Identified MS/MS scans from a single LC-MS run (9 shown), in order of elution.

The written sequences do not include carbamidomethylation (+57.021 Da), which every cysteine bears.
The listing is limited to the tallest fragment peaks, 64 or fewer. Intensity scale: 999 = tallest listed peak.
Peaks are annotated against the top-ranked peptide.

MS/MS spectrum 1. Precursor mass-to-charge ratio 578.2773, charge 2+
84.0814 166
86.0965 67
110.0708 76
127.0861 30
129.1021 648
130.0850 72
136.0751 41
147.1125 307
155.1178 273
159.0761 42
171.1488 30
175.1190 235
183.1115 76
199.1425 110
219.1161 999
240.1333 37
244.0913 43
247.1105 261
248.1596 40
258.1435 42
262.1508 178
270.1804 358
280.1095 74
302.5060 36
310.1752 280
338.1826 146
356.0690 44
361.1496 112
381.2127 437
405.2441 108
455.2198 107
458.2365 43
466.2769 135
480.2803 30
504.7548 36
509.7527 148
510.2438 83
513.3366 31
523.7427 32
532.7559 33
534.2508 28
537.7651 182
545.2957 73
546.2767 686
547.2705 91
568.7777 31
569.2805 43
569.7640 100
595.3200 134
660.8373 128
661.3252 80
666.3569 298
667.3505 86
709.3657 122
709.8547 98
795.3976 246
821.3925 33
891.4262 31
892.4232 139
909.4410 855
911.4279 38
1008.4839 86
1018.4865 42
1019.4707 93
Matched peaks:
  84.08 imm(K-NH3)
  136.08 imm(Y)
  175.12 y1
  183.11 b2-CH4SO
  219.12 a2
  240.13 int(EK-H2O)
  244.09 int(NE)
  247.11 b2
  258.14 int(EK)
  338.18 y2
  361.15 b3
  455.22 y7^2
  466.28 y3
  504.75 y8^2
  546.28 parent-CH4SO^2
  569.76 parent-NH3^2
  595.32 y4
  666.36 y5
  795.40 y6
  891.43 y7-H2O
  892.42 y7-NH3
  909.44 y7
Plausible peptides:
- M[+15.9949]VNEAEKYR [99%]
Precursor neutral mass: 1154.540 Da

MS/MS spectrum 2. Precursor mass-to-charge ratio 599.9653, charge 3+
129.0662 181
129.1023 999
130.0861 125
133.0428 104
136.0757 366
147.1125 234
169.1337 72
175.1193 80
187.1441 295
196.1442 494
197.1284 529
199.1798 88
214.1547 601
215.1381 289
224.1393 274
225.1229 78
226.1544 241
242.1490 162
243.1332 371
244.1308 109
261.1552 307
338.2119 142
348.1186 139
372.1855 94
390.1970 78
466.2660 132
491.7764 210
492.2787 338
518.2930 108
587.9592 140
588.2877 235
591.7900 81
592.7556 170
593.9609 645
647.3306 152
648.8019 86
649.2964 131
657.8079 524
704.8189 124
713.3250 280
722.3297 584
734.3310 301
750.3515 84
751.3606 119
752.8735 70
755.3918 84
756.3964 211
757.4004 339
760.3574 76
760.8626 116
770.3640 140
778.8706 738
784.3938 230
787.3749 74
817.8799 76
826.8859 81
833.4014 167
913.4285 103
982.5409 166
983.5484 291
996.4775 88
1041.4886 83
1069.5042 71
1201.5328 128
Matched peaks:
  129.10 y1-H2O
  130.09 y1-NH3
  133.04 imm(C(cam))
  147.11 y1
  214.15 a2
  215.14 int(IE-CO)
  224.14 b2-H2O
  225.12 b2-NH3
  242.15 b2
  243.13 int(IE)
  244.13 y2-NH3
  261.16 y2
  372.19 y3-H2O
  390.20 y3
  466.27 b4-H2O
  518.29 y4
  592.76 y9-NH3^2
  593.96 parent-H2O^3
  647.33 y5
  648.80 y10-H2O^2
  649.30 y10-NH3^2
  657.81 y10^2
  713.33 y11-H2O^2
  722.33 y11^2
  760.36 b12-H2O^2
  760.86 b12-NH3^2
  770.36 y12-NH3^2
  778.87 y12^2
  784.39 y6
  817.88 b13-NH3^2
  913.43 y7
  996.48 b8-H2O
  1041.49 y8
  1201.53 y9
Plausible peptides:
- QIIEICQEHEKENK [99%]
Precursor neutral mass: 1796.874 Da

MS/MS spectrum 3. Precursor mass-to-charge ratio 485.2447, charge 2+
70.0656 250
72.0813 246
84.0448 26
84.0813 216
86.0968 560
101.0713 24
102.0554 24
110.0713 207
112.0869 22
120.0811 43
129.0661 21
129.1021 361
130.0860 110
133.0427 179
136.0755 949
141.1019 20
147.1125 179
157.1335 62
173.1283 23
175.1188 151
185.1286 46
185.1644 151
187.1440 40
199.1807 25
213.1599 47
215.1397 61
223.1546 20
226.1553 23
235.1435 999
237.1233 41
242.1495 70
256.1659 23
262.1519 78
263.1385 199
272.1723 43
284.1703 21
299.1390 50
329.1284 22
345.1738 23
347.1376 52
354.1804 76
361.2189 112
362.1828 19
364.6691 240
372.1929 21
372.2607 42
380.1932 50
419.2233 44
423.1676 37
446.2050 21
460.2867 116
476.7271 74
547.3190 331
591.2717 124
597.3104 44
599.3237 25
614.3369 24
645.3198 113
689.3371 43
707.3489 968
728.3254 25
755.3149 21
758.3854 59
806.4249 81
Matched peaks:
  72.08 imm(V)
  112.09 imm(R-NH3)
  133.04 imm(C(cam))
  136.08 imm(Y)
  175.12 y1
  235.14 a2
  262.15 y2
  263.14 b2
  329.13 int(VCS-H2O)
  345.17 y6-H2O^2
  347.14 int(VCS)
  354.18 y6^2
  361.22 y3
  423.17 b3
  446.21 int(VCSV)
  460.29 y4
  476.73 parent-NH3^2
  547.32 y5
  689.34 y6-H2O
  707.35 y6
  806.42 y7
Plausible peptides:
- YVCSVVSR [99%]
Precursor neutral mass: 968.475 Da

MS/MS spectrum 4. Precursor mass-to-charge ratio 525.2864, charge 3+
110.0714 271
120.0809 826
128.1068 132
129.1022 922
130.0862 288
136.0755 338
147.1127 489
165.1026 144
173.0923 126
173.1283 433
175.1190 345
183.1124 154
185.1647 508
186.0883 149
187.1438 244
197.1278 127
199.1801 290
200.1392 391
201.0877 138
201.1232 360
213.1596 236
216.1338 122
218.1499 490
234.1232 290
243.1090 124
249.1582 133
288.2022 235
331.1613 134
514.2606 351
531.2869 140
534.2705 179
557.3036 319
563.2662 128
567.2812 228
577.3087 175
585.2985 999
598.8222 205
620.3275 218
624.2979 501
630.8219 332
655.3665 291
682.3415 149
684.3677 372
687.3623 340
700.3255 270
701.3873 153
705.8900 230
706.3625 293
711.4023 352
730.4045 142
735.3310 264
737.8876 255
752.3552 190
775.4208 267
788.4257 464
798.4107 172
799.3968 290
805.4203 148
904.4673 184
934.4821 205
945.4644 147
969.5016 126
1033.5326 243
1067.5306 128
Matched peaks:
  173.13 a2
  175.12 y1
  183.11 b2-H2O
  201.12 b2
  288.20 y2
  514.26 y4-NH3
  531.29 y4
  557.30 y9^2
  598.82 y10-CH4SO^2
  630.82 y10^2
  655.37 y11-CH4SO^2
  687.36 y11^2
  705.89 y12-CH4SO^2
  737.89 y12^2
Plausible peptides:
- VTLM[+15.9949]EIPSRNEIR [99%]
Precursor neutral mass: 1572.837 Da

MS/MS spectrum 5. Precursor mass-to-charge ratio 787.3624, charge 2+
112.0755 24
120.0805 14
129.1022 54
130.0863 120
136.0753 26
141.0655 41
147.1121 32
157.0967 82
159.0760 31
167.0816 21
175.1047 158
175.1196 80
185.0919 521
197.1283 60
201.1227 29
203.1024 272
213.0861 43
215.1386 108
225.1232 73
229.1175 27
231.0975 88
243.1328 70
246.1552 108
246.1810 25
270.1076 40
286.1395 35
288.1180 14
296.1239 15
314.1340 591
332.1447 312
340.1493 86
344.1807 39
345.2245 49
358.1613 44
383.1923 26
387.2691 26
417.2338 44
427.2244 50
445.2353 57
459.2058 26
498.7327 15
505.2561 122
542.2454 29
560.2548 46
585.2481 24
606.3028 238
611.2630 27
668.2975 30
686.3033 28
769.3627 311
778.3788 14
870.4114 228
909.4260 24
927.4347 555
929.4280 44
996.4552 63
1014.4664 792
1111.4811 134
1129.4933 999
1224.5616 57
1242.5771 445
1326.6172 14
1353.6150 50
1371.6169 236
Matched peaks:
  136.08 imm(Y)
  141.07 int(GT-H2O)
  159.08 int(GT)
  175.10 a2
  175.12 y1
  185.09 b2-H2O
  201.12 int(LD-CO)
  203.10 b2
  213.09 int(TE-H2O)
  215.14 int(EL-CO)
  225.12 int(EL-H2O)
  229.12 int(LD)
  231.10 int(TE)
  243.13 int(EL)
  246.16 y2
  314.13 b3-H2O
  332.14 b3
  340.15 int(ELD-H2O)
  344.18 int(TEL)
  345.22 y3
  358.16 int(ELD)
  459.21 int(TELD)
  498.73 y9-H2O^2
  505.26 y4
  542.25 b5-H2O
  560.25 b5
  606.30 y5
  769.36 y6
  870.41 y7
  909.43 y8-H2O
  927.43 y8
  996.46 y9-H2O
  1014.47 y9
  1111.48 y10-H2O
  1129.49 y10
  1224.56 y11-H2O
  1242.58 y11
  1353.62 y12-H2O
  1371.62 y12
Plausible peptides:
- TTELDSGTYTCVAR [99%]
Precursor neutral mass: 1572.710 Da

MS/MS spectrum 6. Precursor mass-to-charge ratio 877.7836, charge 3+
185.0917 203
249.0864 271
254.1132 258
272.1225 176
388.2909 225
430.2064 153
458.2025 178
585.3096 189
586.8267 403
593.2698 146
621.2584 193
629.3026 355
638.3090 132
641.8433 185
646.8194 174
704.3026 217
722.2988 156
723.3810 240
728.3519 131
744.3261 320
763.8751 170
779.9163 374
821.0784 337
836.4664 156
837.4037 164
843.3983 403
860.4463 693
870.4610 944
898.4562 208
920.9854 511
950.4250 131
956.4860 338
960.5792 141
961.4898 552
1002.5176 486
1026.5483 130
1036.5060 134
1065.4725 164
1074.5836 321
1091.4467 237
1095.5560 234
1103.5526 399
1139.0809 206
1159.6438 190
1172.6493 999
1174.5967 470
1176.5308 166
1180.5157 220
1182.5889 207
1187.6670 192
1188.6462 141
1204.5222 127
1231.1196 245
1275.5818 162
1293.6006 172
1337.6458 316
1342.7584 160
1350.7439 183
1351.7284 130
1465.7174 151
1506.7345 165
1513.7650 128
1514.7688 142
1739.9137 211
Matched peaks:
  254.11 int(PSS-H2O)
  272.12 int(PSS)
  388.29 y3
  458.20 int(PSSW)
  586.83 y10^2
  821.08 y22^3
  870.46 y16^2
  920.99 y17^2
  960.58 y8
  1002.52 y18^2
  1095.56 y19^2
  1139.08 y20^2
  1172.65 y10
  1182.59 y21^2
  1231.12 y22^2
  1342.76 y12
  1739.91 y16
Plausible peptides:
- AVPSSWYTPNDAGLPDVKETDIKK [90%]
Precursor neutral mass: 2630.329 Da

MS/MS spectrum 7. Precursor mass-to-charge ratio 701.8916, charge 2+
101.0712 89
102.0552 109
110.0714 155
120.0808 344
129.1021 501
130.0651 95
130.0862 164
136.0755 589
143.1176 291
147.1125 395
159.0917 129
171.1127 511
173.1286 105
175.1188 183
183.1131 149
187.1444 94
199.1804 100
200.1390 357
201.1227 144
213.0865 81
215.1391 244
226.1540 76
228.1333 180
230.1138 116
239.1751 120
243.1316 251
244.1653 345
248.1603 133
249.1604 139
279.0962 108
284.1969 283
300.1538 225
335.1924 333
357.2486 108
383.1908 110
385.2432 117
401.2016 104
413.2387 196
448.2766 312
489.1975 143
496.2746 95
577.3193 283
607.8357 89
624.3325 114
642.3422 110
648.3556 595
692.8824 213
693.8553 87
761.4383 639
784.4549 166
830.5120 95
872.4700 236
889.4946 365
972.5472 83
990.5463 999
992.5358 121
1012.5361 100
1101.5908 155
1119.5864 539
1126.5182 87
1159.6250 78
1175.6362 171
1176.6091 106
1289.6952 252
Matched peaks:
  101.07 imm(Q)
  102.06 imm(E)
  129.10 y1-H2O
  130.09 y1-NH3
  143.12 a2
  147.11 y1
  171.11 b2
  173.13 int(LS-CO)
  183.11 int(LS-H2O)
  201.12 int(LS)
  215.14 int(LE-CO)
  230.11 int(TQ)
  243.13 int(LE)
  248.16 y2
  284.20 b3
  300.15 int(GLE)
  335.19 y3
  385.24 a4
  401.20 int(GLET)
  413.24 b4
  448.28 y4
  496.27 b5-H2O
  577.32 y5
  607.84 y11-H2O^2
  624.33 b6-H2O
  642.34 b6
  648.36 y6
  692.88 parent-H2O^2
  761.44 y7
  872.47 y8-NH3
  889.49 y8
  990.55 y9
  1119.59 y10
  1289.70 y12
Plausible peptides:
- LGLETQLAELSTK [99%]
Precursor neutral mass: 1401.769 Da

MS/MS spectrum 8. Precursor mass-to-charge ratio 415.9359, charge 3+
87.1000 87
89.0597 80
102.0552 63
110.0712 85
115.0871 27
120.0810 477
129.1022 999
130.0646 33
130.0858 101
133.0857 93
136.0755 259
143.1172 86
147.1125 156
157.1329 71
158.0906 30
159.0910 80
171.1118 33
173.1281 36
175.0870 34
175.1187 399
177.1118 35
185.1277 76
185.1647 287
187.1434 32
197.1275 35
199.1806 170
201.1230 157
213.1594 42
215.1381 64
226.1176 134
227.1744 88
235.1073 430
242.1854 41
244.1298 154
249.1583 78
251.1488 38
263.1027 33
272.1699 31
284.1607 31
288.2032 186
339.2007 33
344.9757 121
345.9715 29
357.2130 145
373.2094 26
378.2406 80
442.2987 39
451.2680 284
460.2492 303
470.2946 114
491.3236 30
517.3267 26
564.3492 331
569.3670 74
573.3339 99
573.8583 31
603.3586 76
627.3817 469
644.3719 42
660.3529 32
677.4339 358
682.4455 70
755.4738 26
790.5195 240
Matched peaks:
  136.08 imm(Y)
  158.09 y1-NH3
  175.12 y1
  185.16 a2
  213.16 b2
  288.20 y2
  357.21 int(LDK)
  451.27 y3
  470.29 int(LDKL)
  517.33 y8^2
  564.35 y4
  569.37 b5
  573.86 y9^2
  677.43 y5
  682.45 b6
  790.52 y6
Plausible peptides:
- VLDKLILYLR [99%]
Precursor neutral mass: 1244.786 Da

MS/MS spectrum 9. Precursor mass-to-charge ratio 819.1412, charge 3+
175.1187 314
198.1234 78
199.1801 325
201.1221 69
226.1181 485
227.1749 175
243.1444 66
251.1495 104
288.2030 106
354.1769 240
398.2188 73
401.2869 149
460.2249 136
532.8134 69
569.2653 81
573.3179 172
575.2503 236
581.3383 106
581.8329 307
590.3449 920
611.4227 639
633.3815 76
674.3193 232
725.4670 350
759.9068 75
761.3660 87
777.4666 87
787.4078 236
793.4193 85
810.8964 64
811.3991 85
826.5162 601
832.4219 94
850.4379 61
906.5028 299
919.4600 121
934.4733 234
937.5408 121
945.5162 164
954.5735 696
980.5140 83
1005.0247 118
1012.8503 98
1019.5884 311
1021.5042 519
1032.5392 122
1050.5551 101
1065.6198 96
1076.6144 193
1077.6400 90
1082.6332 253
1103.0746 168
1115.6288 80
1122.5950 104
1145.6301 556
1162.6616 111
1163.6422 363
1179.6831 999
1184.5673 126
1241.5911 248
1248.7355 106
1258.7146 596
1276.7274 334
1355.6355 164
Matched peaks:
  175.12 y1
  198.12 int(PQ-CO)
  199.18 a2
  201.12 int(SL)
  226.12 int(PQ)
  227.17 b2
  288.20 y2
  354.18 int(PQQ)
  401.29 y3
  532.81 y9-H2O^2
  569.27 int(PQQTN)
  573.32 b11-H2O^2
  581.34 y10-H2O^2
  581.83 y10-NH3^2
  590.34 y10^2
  611.42 y5
  725.47 y6
  777.47 b7
  826.52 y7
  906.50 b8
  937.54 y8-NH3
  954.57 y8
  1019.59 b9
  1076.61 b10
  1082.63 y9
  1145.63 b11-H2O
  1162.66 y10-NH3
  1163.64 b11
  1179.68 y10
  1248.74 a12
  1258.71 b12-H2O
  1276.73 b12
Plausible peptides:
- LIATLQHEIGSLPQQTNPILIR [99%]
Precursor neutral mass: 2454.402 Da

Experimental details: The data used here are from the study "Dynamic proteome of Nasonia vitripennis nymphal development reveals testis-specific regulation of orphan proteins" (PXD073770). In terms of species, the sample is from Nasonia vitripennis. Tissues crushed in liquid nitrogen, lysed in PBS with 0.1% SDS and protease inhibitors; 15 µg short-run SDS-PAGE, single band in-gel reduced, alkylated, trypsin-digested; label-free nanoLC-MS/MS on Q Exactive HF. Proteolysis was carried out with trypsin. The mass spectrometer used for acquisition was Q Exactive HF.